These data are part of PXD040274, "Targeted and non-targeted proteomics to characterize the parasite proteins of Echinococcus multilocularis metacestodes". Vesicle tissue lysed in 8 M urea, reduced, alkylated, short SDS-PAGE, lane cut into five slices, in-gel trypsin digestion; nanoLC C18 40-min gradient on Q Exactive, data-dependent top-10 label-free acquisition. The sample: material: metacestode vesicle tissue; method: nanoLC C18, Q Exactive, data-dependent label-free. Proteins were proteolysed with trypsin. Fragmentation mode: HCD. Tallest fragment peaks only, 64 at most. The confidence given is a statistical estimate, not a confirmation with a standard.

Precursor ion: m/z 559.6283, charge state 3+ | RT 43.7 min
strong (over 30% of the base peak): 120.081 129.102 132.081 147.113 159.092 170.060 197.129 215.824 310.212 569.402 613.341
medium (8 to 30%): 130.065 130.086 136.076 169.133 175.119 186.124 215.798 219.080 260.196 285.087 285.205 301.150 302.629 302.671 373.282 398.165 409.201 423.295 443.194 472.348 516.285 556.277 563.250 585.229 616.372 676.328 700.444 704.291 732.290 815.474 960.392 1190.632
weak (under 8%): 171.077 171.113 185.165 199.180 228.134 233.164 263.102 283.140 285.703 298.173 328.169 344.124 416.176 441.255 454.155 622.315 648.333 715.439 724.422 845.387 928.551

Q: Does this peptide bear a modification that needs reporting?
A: None to report.

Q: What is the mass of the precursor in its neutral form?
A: 1675.863 Da, obtained as 3 × (m/z − 1.00728).

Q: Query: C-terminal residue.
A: K = lysine.

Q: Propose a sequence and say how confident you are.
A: WDGKDFLDMPVLIK (firm)

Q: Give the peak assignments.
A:
- y1, 147.113
- y2, 260.196
- y3, 373.282
- y4, 472.348
- y5, 569.402
- y5²⁺, 285.205
- y6, 700.444
- y7, 815.474
- y8, 928.551
- y10, 1190.632
- y1-H2O, 129.102
- y1-NH3, 130.086
- b5-NH3, 585.229
- b6-NH3, 732.290
- b7-NH3, 845.387
- int(DGK), 301.150
- int(PVL), 310.212
- int(MPV), 328.169
- int(DGKD), 416.176
- int(PVLI), 423.295
- int(MPVL), 441.255
- int(DMPV), 443.194
- immonium F, 120.081
- immonium W, 159.092

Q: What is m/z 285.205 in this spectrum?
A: That peak, m/z 285.205, is y5²⁺: the last 5 residues (PVLIK), charge 2+.

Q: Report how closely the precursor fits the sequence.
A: The deviation from the calculated m/z of 559.6287 is -0.8 ppm.